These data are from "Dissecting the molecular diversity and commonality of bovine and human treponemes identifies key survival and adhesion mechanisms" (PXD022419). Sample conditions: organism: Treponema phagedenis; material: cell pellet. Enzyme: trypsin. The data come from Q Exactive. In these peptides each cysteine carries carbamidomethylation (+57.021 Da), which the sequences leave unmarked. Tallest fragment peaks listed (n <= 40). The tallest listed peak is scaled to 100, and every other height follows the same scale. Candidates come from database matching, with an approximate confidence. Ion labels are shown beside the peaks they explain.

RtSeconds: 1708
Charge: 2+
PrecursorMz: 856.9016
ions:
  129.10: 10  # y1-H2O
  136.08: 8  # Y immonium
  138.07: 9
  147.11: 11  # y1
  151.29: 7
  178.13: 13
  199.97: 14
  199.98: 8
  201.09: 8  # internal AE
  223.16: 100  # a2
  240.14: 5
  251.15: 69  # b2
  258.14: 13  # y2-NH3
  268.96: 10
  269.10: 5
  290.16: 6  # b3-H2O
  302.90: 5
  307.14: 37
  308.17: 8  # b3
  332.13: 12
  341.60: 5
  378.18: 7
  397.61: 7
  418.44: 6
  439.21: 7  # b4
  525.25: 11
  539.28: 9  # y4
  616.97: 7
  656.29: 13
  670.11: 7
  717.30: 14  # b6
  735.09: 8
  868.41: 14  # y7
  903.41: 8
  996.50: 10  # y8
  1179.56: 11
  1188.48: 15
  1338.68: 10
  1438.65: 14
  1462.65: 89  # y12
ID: HIGMYDKAEETYQK
Estimated probability: 0.99
Chemical formula: C75H113N19O25S
Theoretical neutral mass: 1711.7876 Da
Precursor error: +0.6 ppm
Backbone bonds with an ion: 7 of 13
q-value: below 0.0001
Source protein: Tetratricopeptide repeat protein (FUT82_09805, A0A0B7GSI5)
Location: 289-302
Stretches of unproven order: H1-I2, Y5-D6, A8-E10, T11-Q13